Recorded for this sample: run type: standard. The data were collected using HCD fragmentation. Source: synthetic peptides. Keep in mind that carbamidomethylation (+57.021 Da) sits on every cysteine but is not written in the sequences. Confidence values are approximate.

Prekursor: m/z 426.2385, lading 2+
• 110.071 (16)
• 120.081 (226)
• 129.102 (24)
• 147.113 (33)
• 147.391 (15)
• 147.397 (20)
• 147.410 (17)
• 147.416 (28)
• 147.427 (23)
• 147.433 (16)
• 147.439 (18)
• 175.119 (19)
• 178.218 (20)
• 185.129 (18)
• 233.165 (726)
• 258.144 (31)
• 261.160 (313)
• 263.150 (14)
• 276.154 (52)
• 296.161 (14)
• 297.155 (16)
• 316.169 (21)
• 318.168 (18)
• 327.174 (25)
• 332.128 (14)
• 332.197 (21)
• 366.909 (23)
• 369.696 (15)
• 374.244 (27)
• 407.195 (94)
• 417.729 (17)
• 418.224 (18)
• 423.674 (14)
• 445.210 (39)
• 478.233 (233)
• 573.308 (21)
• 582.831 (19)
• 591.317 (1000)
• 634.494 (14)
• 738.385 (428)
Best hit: LFLAMEK, probability 99%
Mods: none
Chemical formula: C40H66N8O10S
Calculated monoisotopic mass: 850.4623 Da
Precursor error: +0.2 ppm
Cleavages seen: 6 of 6
Order not fixed by the main ion series: none
Peaks accounted for:
ion	m/z
y1	147.113
y2	276.154
y3	407.195
y4	478.233
y5	591.317
y5(2+)	296.161
y6	738.385
y6(2+)	369.696
b2	261.160
b3	374.244
y1-18	129.102
y2-18	258.144
y5-18	573.308
a2	233.165
prec-17(2+)	417.729
internal-LA	185.129
internal-LAM	316.169
internal-AME	332.128
internal-FLA	332.197
internal-LAME	445.210
Imm-F	120.081